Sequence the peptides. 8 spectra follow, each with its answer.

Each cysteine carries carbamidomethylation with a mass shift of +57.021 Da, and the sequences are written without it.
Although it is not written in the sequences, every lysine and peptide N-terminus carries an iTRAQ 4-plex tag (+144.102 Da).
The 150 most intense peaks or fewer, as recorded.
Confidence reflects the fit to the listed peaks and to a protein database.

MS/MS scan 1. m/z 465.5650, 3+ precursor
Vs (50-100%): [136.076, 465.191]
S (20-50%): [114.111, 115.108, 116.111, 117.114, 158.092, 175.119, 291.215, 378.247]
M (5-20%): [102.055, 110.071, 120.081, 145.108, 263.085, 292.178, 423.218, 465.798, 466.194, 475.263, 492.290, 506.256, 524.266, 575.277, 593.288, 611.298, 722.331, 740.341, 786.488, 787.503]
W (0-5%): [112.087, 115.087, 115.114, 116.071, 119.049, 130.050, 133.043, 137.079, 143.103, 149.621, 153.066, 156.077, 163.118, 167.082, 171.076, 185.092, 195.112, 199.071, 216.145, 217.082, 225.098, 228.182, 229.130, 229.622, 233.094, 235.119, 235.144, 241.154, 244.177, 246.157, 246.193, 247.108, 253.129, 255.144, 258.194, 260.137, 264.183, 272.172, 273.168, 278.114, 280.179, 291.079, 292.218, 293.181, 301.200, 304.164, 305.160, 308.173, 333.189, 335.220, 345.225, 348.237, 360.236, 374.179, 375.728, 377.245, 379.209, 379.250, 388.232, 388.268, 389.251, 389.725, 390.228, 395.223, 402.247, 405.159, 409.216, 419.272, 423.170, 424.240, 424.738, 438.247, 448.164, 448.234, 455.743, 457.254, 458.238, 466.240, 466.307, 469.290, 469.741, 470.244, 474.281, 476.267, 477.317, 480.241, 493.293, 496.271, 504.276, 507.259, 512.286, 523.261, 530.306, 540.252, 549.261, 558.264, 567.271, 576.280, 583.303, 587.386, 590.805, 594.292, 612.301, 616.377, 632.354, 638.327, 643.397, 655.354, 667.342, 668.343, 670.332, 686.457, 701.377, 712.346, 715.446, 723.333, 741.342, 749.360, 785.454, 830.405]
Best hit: FMTSEYNSK (0.99)
Elemental formula: C56[13C]6H95N13[15N]2O19S | Calculated monoisotopic mass: 1393.6791 Da | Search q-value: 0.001 | Organism: Mus musculus | Order not fixed by the main ion series: none
Explained peaks: 291.215 = y1, 378.247 = y2, 492.290 = y3, 655.354 = y4, 292.178 = b1, 423.218 = b2, 524.266 = b3, 611.298 = b4, 740.341 = b5, 360.236 = y2-H2O, 474.281 = y3-H2O, 475.263 = y3-NH3, 638.327 = y4-NH3, 506.256 = b3-H2O, 593.288 = b4-H2O, 722.331 = b5-H2O, 264.183 = a1, 395.223 = a2, 496.271 = a3, 583.303 = a4, 712.346 = a5, 199.071 = int(SE-H2O), 217.082 = int(SE), 233.094 = int(MT), 278.114 = int(YN), 102.055 = Imm-E, 120.081 = Imm-F, 136.076 = Imm-Y, 145.108 = whole tag, 114.111 = reporter ion, 115.108 = reporter ion, 115.114 = reporter ion, 116.111 = reporter ion, 117.114 = reporter ion, 137.079 = Imm-Y M+1, 292.218 = y1 M+1, 293.181 = b1 M+1, 379.250 = y2 M+1, 476.267 = y3-NH3 M+1, 493.293 = y3 M+1, 507.259 = b3-H2O M+1, 594.292 = b4-H2O M+1, 612.301 = b4 M+1, 723.333 = b5-H2O M+1, 741.342 = b5 M+1

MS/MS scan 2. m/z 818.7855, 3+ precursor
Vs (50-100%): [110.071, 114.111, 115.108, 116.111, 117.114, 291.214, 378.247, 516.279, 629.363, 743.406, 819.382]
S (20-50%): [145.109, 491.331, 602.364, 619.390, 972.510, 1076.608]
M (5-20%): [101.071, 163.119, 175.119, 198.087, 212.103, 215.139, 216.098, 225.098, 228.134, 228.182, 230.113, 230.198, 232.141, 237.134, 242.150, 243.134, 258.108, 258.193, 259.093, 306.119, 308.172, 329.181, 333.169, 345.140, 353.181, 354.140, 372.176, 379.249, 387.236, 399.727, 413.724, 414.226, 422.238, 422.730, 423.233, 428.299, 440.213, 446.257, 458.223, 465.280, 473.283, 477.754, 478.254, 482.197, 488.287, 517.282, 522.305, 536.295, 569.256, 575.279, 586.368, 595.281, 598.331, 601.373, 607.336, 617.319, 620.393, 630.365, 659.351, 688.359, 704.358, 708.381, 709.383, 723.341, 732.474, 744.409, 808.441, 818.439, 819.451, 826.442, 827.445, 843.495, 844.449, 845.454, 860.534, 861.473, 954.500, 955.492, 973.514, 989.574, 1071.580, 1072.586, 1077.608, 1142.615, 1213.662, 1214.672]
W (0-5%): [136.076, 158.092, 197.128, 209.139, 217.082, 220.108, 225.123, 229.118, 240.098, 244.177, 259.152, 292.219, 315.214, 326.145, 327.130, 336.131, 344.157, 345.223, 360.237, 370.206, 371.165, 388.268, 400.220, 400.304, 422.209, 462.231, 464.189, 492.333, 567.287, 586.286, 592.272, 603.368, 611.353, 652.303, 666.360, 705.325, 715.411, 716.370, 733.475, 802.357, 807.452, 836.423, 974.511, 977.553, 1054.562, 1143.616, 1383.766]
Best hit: IEELNTQVAVHSEQIQISK (0.99)
Elemental formula: C101[13C]6H180N28[15N]2O35 | Calculated monoisotopic mass: 2453.3369 Da | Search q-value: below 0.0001 | Organism: Mus musculus | Order not fixed by the main ion series: none
Explained peaks: 291.214 = y1, 378.247 = y2, 491.331 = y3, 619.390 = y4, 732.474 = y5, 860.534 = y6, 989.574 = y7, 1076.608 = y8, 1213.662 = y9, 607.336 = y9(2+), 1383.766 = y11, 258.193 = b1, 387.236 = b2, 516.279 = b3, 629.363 = b4, 743.406 = b5, 844.449 = b6, 972.510 = b7, 1071.580 = b8, 1142.615 = b9, 360.237 = y2-H2O, 601.373 = y4-H2O, 602.364 = y4-NH3, 598.331 = y9-H2O(2+), 611.353 = b4-H2O, 826.442 = b6-H2O, 954.500 = b7-H2O, 1054.562 = b8-NH3, 230.198 = a1, 488.287 = a3, 715.411 = a5, 198.087 = int(NT-H2O), 209.139 = int(VH-CO), 212.103 = int(TQ-H2O), 215.139 = int(EL-CO), 216.098 = int(NT), 217.082 = int(SE), 225.098 = int(HS), 225.123 = int(EL-H2O), 228.134 = int(LN), 230.113 = int(TQ), 237.134 = int(VH), 240.098 = int(EQ-H2O), 242.150 = int(QI), 243.134 = int(EL), 258.108 = int(EQ), 259.093 = int(EE), 308.172 = int(AVH), 326.145 = int(NTQ-H2O), 327.130 = int(SEQ-H2O), 329.181 = int(LNT), 336.131 = int(HSE-H2O), 344.157 = int(NTQ), 345.140 = int(SEQ), 354.140 = int(HSE), 370.206 = int(QIQ), 372.176 = int(EEL), 400.220 = int(TQVA), 458.223 = int(ELNT), 482.197 = int(HSEQ), 101.071 = Imm-Q, 110.071 = Imm-H, 145.109 = whole tag, 114.111 = reporter ion, 115.108 = reporter ion, 116.111 = reporter ion, 117.114 = reporter ion, 292.219 = y1 M+1, 379.249 = y2 M+1, 492.333 = y3 M+1, 517.282 = b3 M+1, 603.368 = y4-NH3 M+1, 620.393 = y4 M+1, 630.365 = b4 M+1, 733.475 = y5 M+1, 744.409 = b5 M+1, 827.445 = b6-H2O M+1, 845.454 = b6 M+1, 973.514 = b7 M+1, 974.511 = b7 M+2, 1072.586 = b8 M+1, 1077.608 = y8 M+1, 1143.616 = b9 M+1, 1214.672 = y9 M+1

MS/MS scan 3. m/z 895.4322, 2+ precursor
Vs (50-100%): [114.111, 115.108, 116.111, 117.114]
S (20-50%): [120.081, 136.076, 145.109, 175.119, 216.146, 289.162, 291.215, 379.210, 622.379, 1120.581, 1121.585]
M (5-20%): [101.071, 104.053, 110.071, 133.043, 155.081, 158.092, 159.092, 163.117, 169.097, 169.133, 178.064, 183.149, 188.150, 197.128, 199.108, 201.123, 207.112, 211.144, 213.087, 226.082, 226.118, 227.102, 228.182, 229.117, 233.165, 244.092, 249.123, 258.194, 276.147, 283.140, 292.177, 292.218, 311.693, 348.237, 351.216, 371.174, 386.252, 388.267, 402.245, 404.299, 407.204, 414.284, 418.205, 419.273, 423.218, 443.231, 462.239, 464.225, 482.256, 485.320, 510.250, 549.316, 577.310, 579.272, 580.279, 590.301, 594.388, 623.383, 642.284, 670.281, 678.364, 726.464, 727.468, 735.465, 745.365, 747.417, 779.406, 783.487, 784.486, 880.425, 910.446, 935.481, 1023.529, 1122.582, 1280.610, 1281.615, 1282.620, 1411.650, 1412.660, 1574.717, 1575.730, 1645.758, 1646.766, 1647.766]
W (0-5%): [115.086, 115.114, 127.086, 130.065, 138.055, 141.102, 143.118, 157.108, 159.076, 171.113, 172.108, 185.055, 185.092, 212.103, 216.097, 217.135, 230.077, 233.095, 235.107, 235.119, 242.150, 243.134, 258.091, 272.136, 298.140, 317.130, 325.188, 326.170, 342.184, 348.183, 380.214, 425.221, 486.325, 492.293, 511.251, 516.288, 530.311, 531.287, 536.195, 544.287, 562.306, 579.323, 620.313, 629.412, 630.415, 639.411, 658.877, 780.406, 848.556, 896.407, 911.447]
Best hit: AYMCPLMTFIEGGR (0.99)
Elemental formula: C76[13C]3H124N19[15N]O21S3 | Calculated monoisotopic mass: 1788.8483 Da | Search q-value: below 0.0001 | Organism: Mus musculus | Order not fixed by the main ion series: none
Explained peaks: 175.119 = y1, 289.162 = y3, 418.205 = y4, 531.287 = y5, 678.364 = y6, 779.406 = y7, 910.446 = y8, 1023.529 = y9, 1120.581 = y10, 1280.610 = y11, 1411.650 = y12, 1574.717 = y13, 216.146 = b1, 379.210 = b2, 510.250 = b3, 670.281 = b4, 880.425 = b6, 157.108 = y1-H2O, 158.092 = y1-NH3, 272.136 = y3-NH3, 188.150 = a1, 351.216 = a2, 482.256 = a3, 642.284 = a4, 226.082 = int(EGG-H2O), 244.092 = int(EGG), 342.184 = int(PLM), 371.174 = int(CPL), 443.231 = int(PLMT), 590.301 = int(PLMTF), 104.053 = Imm-M, 120.081 = Imm-F, 133.043 = Imm-C(cam), 136.076 = Imm-Y, 145.109 = whole tag, 114.111 = reporter ion, 115.108 = reporter ion, 115.114 = reporter ion, 116.111 = reporter ion, 117.114 = reporter ion, 380.214 = b2 M+1, 511.251 = b3 M+1, 780.406 = y7 M+1, 911.447 = y8 M+1, 1121.585 = y10 M+1, 1122.582 = y10 M+2, 1281.615 = y11 M+1, 1282.620 = y11 M+2, 1412.660 = y12 M+1, 1575.730 = y13 M+1

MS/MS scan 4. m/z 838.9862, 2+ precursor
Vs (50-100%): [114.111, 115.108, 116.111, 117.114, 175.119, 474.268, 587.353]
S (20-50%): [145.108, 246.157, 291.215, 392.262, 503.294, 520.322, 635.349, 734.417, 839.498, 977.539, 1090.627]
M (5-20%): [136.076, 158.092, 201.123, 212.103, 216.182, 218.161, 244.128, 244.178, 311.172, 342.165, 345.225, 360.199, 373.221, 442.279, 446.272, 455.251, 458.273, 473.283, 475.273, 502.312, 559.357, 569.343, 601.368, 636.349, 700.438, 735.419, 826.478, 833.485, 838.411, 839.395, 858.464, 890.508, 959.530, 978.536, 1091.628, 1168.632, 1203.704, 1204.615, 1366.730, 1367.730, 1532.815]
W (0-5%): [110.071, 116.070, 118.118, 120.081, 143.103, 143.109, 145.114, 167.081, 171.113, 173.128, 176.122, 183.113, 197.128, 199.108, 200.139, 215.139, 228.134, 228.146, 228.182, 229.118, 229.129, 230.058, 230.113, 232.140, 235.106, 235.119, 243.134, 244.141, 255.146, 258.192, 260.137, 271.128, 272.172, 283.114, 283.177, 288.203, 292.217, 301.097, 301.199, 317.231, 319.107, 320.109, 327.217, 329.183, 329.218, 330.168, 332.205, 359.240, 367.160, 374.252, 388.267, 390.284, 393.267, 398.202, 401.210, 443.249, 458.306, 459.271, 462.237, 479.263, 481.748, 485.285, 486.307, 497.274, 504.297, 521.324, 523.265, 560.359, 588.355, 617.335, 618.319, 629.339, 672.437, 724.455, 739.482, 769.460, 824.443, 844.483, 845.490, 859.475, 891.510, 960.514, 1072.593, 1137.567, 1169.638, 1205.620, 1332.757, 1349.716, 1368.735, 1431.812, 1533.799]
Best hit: TVELLSGVVDQTK (0.99)
Elemental formula: C68[13C]6H129N17[15N]2O24 | Calculated monoisotopic mass: 1675.9600 Da | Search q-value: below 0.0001 | Organism: Mus musculus | Order not fixed by the main ion series: none
Explained peaks: 291.215 = y1, 392.262 = y2, 520.322 = y3, 635.349 = y4, 734.417 = y5, 833.485 = y6, 890.508 = y7, 977.539 = y8, 1090.627 = y9, 1203.704 = y10, 1332.757 = y11, 1431.812 = y12, 246.157 = b1, 345.225 = b2, 474.268 = b3, 587.353 = b4, 700.438 = b5, 844.483 = b7, 374.252 = y2-H2O, 502.312 = y3-H2O, 503.294 = y3-NH3, 617.335 = y4-H2O, 618.319 = y4-NH3, 959.530 = y8-H2O, 960.514 = y8-NH3, 327.217 = b2-H2O, 569.343 = b4-H2O, 769.460 = b6-H2O, 826.478 = b7-H2O, 218.161 = a1, 317.231 = a2, 446.272 = a3, 559.357 = a4, 672.437 = a5, 173.128 = int(LS-CO), 183.113 = int(LS-H2O), 201.123 = int(LS), 212.103 = int(QT-H2O), 215.139 = int(EL-CO), 229.118 = int(VE), 230.113 = int(QT), 243.134 = int(EL), 244.128 = int(SGV), 443.249 = int(ELLS), 145.108 = whole tag, 114.111 = reporter ion, 115.108 = reporter ion, 116.111 = reporter ion, 117.114 = reporter ion, 118.118 = reporter ion M+1, 292.217 = y1 M+1, 393.267 = y2 M+1, 475.273 = b3 M+1, 504.297 = y3-NH3 M+1, 521.324 = y3 M+1, 560.359 = a4 M+1, 588.355 = b4 M+1, 636.349 = y4 M+1, 735.419 = y5 M+1, 845.490 = b7 M+1, 891.510 = y7 M+1, 978.536 = y8 M+1, 1091.628 = y9 M+1

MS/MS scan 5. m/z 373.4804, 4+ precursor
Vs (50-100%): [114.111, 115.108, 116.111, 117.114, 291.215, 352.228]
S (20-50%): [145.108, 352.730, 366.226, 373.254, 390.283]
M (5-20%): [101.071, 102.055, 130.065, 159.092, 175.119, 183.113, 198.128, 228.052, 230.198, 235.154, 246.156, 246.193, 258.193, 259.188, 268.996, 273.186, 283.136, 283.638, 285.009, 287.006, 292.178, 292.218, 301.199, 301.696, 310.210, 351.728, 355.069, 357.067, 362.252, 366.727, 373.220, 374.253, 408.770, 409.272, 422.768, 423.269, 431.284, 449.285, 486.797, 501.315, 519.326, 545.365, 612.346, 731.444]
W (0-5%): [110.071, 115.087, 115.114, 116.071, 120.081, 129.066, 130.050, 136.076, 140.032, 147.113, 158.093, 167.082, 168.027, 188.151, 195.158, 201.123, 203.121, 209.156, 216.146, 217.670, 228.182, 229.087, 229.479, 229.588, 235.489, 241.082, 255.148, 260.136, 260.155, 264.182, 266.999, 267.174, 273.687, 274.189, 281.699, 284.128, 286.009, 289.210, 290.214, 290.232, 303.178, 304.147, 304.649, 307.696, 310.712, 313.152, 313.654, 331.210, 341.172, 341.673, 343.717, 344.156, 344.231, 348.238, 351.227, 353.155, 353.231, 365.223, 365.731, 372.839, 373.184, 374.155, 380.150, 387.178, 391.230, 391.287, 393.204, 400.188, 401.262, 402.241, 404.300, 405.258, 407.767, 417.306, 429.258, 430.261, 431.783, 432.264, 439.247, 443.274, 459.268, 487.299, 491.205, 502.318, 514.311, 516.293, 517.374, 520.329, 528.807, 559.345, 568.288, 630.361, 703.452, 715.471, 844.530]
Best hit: KQWLQEVK (0.99)
Elemental formula: C61[13C]9H115N16[15N]3O16 | Calculated monoisotopic mass: 1489.8982 Da | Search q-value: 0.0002 | Organism: Mus musculus | Order not fixed by the main ion series: none
Explained peaks: 291.215 = y1, 390.283 = y2, 519.326 = y3, 417.306 = b1, 209.156 = b1(2+), 545.365 = b2, 273.186 = b2(2+), 731.444 = b3, 366.226 = b3(2+), 844.530 = b4, 422.768 = b4(2+), 486.797 = b5(2+), 501.315 = y3-H2O, 630.361 = y4-NH3, 528.807 = y7-H2O(2+), 264.182 = b2-H2O(2+), 517.374 = a2, 703.452 = a3, 101.071 = Imm-Q, 102.055 = Imm-E, 159.092 = Imm-W, 145.108 = whole tag, 114.111 = reporter ion, 115.108 = reporter ion, 115.114 = reporter ion, 116.111 = reporter ion, 117.114 = reporter ion, 273.687 = b2(2+) M+1, 274.189 = b2(2+) M+2, 292.218 = y1 M+1, 366.727 = b3(2+) M+1, 391.287 = y2 M+1, 423.269 = b4(2+) M+1, 487.299 = b5(2+) M+1, 502.318 = y3-H2O M+1, 520.329 = y3 M+1

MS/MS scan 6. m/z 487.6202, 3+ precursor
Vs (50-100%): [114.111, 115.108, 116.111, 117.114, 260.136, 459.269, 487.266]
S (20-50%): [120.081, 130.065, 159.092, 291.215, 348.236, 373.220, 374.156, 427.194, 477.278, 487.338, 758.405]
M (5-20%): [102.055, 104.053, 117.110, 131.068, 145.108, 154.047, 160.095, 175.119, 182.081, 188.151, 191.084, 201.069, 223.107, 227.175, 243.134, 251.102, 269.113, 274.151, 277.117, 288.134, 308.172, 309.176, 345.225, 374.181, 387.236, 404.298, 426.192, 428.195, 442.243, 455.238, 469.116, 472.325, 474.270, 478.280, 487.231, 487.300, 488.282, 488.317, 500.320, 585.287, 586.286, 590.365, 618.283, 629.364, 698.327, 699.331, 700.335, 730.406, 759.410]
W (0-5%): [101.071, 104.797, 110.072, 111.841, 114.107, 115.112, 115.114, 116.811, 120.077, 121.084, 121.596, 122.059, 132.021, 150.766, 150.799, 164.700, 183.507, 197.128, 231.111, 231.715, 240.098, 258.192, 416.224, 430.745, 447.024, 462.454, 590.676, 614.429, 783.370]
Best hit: ELLEELLEGK (0.99)
Elemental formula: C60[13C]6H113N13[15N]2O21 | Calculated monoisotopic mass: 1459.8377 Da | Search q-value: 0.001 | Organism: Mus musculus | Order not fixed by the main ion series: none
Explained peaks: 291.215 = y1, 348.236 = y2, 477.278 = y3, 590.365 = y4, 274.151 = b1, 387.236 = b2, 500.320 = b3, 629.364 = b4, 758.405 = b5, 459.269 = y3-H2O, 472.325 = a3, 730.406 = a5, 102.055 = Imm-E, 145.108 = whole tag, 114.107 = reporter ion, 114.111 = reporter ion, 115.108 = reporter ion, 115.112 = reporter ion, 115.114 = reporter ion, 116.111 = reporter ion, 117.110 = reporter ion, 117.114 = reporter ion, 478.280 = y3 M+1, 759.410 = b5 M+1

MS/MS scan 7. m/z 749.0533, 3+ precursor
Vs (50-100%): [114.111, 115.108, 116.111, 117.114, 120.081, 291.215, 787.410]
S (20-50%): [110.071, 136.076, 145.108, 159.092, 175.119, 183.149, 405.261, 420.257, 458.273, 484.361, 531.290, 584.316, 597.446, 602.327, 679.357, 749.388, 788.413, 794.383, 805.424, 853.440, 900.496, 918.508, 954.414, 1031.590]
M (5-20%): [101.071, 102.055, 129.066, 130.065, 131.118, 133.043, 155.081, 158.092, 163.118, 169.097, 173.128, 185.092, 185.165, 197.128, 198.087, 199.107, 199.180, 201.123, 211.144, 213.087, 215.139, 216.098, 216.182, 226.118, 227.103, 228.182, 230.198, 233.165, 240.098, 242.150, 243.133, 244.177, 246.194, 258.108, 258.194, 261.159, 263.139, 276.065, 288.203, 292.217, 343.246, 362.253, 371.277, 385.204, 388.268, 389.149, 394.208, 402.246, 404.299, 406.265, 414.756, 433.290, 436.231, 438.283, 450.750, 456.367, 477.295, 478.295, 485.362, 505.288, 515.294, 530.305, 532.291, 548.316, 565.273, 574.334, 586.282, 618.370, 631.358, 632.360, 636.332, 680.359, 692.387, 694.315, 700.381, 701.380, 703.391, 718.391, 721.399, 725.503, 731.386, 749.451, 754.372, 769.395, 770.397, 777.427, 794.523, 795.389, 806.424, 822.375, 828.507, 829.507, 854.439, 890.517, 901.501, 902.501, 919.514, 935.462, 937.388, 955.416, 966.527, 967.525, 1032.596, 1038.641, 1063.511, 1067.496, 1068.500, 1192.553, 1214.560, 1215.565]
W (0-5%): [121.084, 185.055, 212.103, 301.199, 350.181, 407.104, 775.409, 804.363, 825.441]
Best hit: IFPESSILFLCDMQEK (0.99)
Elemental formula: C96[13C]6H161N21[15N]2O29S2 | Calculated monoisotopic mass: 2244.1414 Da | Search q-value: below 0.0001 | Organism: Mus musculus | Order not fixed by the main ion series: P3-E4
Explained peaks: 291.215 = y1, 420.257 = y2, 548.316 = y3, 679.357 = y4, 794.383 = y5, 954.414 = y6, 1067.496 = y7, 1214.560 = y8, 258.194 = b1, 405.261 = b2, 631.358 = b4, 718.391 = b5, 805.424 = b6, 918.508 = b7, 1031.590 = b8, 402.246 = y2-H2O, 530.305 = y3-H2O, 531.290 = y3-NH3, 937.388 = y6-NH3, 700.381 = b5-H2O, 787.410 = b6-H2O, 900.496 = b7-H2O, 230.198 = a1, 777.427 = a6, 890.517 = a7, 173.128 = int(SI-CO), 199.107 = int(PE-CO), 201.123 = int(SI), 227.103 = int(PE), 233.165 = int(LF-CO), 240.098 = int(QE-H2O), 258.108 = int(QE), 261.159 = int(LF), 276.065 = int(CD), 389.149 = int(LCD), 407.104 = int(CDM), 101.071 = Imm-Q, 102.055 = Imm-E, 120.081 = Imm-F, 133.043 = Imm-C(cam), 145.108 = whole tag, 114.111 = reporter ion, 115.108 = reporter ion, 116.111 = reporter ion, 117.114 = reporter ion, 121.084 = Imm-F M+1, 292.217 = y1 M+1, 406.265 = b2 M+1, 532.291 = y3-NH3 M+1, 632.360 = b4 M+1, 680.359 = y4 M+1, 701.380 = b5-H2O M+1, 788.413 = b6-H2O M+1, 795.389 = y5 M+1, 806.424 = b6 M+1, 901.501 = b7-H2O M+1, 902.501 = b7-H2O M+2, 919.514 = b7 M+1, 955.416 = y6 M+1, 1032.596 = b8 M+1, 1068.500 = y7 M+1, 1215.565 = y8 M+1

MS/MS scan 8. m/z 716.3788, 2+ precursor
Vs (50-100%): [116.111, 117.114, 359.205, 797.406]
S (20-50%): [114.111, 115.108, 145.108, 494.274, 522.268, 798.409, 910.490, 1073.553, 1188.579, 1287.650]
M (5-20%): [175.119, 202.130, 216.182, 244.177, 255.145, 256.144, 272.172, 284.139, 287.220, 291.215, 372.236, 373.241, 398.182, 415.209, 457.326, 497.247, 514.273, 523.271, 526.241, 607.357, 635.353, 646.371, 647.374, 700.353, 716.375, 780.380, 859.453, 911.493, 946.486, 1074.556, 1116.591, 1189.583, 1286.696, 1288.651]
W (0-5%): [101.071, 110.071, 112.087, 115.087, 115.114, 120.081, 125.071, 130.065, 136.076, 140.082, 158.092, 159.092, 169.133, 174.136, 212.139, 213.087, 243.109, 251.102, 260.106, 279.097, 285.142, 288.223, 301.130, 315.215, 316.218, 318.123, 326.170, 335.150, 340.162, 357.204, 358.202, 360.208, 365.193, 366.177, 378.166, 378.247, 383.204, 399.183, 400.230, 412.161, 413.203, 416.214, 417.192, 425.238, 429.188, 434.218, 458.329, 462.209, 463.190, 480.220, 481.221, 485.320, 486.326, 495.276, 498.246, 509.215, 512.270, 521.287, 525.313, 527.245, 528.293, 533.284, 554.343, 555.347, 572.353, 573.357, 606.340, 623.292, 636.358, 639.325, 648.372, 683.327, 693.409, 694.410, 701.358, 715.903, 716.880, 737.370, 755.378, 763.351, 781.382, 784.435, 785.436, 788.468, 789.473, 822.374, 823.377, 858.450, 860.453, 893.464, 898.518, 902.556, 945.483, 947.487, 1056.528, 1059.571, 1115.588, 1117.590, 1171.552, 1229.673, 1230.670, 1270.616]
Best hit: VDYLPWNQPR (0.99)
Elemental formula: C64[13C]3H98N17[15N]O17 | Calculated monoisotopic mass: 1430.7428 Da | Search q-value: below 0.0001 | Organism: Mus musculus | Order not fixed by the main ion series: none
Explained peaks: 175.119 = y1, 272.172 = y2, 400.230 = y3, 514.273 = y4, 700.353 = y5, 797.406 = y6, 910.490 = y7, 1073.553 = y8, 1188.579 = y9, 244.177 = b1, 359.205 = b2, 522.268 = b3, 635.353 = b4, 158.092 = y1-NH3, 255.145 = y2-NH3, 383.204 = y3-NH3, 497.247 = y4-NH3, 683.327 = y5-NH3, 780.380 = y6-NH3, 893.464 = y7-NH3, 1056.528 = y8-NH3, 1171.552 = y9-NH3, 216.182 = a1, 494.274 = a3, 607.357 = a4, 716.375 = parent(2+), 243.109 = int(NQ), 251.102 = int(DY-CO), 256.144 = int(PW-CO), 279.097 = int(DY), 284.139 = int(PW), 301.130 = int(WN), 340.162 = int(NQP), 398.182 = int(PWN), 429.188 = int(WNQ), 526.241 = int(PWNQ), 623.292 = int(PWNQP), 101.071 = Imm-Q, 112.087 = Imm-R-NH3, 136.076 = Imm-Y, 159.092 = Imm-W, 145.108 = whole tag, 114.111 = reporter ion, 115.108 = reporter ion, 115.114 = reporter ion, 116.111 = reporter ion, 117.114 = reporter ion, 285.142 = int(PW) M+1, 360.208 = b2 M+1, 399.183 = int(PWN) M+1, 495.276 = a3 M+1, 523.271 = b3 M+1, 527.245 = int(PWNQ) M+1, 636.358 = b4 M+1, 701.358 = y5 M+1, 716.880 = parent(2+) M+1, 781.382 = y6-NH3 M+1, 798.409 = y6 M+1, 911.493 = y7 M+1, 1074.556 = y8 M+1, 1189.583 = y9 M+1

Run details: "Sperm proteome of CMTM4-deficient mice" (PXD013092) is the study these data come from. The sample analysed here came from Mus musculus. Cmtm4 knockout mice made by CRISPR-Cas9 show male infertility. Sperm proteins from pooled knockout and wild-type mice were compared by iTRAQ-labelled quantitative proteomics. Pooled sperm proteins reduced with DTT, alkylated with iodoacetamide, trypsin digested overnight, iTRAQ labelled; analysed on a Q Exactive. Enzyme: trypsin. Data acquired on Q Exactive.